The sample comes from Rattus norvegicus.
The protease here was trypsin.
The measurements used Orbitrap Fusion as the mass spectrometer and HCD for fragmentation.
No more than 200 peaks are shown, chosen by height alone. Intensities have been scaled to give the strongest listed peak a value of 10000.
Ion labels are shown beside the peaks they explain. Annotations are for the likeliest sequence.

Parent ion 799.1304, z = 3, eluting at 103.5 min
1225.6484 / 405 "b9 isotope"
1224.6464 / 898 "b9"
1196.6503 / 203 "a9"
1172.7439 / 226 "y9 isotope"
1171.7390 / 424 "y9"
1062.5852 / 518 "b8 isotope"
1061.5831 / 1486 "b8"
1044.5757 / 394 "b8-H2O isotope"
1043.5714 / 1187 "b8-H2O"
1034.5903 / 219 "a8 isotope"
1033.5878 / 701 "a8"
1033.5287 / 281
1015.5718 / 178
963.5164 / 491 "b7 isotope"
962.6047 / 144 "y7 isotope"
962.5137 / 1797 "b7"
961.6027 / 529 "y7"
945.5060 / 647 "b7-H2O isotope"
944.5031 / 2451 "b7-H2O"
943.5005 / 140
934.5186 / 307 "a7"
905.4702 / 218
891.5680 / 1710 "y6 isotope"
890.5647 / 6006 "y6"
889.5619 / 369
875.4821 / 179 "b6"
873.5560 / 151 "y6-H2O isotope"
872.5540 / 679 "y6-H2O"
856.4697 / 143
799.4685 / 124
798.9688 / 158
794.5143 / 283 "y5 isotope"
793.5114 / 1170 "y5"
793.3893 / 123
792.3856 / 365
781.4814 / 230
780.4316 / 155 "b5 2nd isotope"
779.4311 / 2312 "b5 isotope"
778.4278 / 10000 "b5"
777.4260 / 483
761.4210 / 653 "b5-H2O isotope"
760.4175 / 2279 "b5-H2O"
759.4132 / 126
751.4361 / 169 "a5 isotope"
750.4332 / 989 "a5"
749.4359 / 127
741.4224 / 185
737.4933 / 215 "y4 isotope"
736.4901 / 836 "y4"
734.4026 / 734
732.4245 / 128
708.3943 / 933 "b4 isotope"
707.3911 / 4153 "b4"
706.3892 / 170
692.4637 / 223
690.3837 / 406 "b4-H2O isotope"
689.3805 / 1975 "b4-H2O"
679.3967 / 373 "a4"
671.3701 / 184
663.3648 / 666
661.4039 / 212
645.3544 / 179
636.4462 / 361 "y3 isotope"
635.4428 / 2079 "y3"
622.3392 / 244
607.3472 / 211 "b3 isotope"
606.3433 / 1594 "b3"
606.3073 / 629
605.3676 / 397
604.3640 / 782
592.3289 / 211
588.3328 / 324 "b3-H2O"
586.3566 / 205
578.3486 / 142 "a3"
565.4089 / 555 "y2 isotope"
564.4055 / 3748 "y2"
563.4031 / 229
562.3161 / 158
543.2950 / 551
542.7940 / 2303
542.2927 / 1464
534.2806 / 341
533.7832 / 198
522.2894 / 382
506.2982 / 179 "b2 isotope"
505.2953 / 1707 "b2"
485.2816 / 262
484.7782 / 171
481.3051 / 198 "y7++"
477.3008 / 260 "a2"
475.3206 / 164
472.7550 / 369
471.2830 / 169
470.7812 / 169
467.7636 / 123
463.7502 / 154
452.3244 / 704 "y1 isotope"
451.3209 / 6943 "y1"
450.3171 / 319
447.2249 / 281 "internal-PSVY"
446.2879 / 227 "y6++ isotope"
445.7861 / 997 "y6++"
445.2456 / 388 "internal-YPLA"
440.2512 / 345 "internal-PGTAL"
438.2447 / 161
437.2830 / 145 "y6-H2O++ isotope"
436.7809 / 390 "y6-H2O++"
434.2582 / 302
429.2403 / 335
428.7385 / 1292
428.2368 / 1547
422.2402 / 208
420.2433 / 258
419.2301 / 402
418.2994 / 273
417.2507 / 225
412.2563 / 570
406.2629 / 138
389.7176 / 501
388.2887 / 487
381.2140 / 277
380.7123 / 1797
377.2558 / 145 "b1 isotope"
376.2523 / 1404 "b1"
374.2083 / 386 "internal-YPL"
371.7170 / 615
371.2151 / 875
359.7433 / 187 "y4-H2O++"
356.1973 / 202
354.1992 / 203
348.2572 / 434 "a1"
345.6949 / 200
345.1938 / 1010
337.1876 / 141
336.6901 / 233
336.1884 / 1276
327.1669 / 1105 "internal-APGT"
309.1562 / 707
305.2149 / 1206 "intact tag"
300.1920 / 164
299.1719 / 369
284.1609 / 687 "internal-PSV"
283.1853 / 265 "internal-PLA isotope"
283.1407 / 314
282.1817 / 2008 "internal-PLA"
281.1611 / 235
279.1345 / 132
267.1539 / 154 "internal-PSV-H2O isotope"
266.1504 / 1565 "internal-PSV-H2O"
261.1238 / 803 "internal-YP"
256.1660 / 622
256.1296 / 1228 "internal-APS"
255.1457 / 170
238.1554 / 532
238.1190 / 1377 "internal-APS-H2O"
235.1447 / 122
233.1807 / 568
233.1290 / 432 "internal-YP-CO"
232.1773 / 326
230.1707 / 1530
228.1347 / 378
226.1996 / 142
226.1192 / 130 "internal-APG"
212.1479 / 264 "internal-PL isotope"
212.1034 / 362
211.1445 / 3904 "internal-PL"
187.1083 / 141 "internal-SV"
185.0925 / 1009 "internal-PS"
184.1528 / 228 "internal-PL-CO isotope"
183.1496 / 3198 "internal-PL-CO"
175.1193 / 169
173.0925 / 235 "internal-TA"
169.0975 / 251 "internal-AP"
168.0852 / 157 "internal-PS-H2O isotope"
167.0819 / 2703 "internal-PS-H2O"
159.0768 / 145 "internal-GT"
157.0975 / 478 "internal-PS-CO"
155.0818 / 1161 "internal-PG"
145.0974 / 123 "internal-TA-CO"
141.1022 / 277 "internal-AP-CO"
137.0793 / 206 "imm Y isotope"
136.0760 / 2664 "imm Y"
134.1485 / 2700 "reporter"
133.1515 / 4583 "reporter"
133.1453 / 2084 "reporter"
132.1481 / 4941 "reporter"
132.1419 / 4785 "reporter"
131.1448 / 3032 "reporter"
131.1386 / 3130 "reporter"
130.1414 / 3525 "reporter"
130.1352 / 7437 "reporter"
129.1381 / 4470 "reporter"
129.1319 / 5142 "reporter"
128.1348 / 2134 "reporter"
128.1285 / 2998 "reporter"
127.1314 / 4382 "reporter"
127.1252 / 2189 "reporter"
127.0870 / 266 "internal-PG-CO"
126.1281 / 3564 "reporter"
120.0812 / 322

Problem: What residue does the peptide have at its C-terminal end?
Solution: Lysine, symbol K.

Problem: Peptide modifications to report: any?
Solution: Yes, this peptide carries a TMTpro tag on the N-terminus and a TMTpro tag on K18.

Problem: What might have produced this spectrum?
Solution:
1) [TMTpro]-AETTAPSVYPLAPGTALK[TMTpro] (99%)

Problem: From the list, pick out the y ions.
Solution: y1, y2, y3, y4, y5, y6, y7 and y9.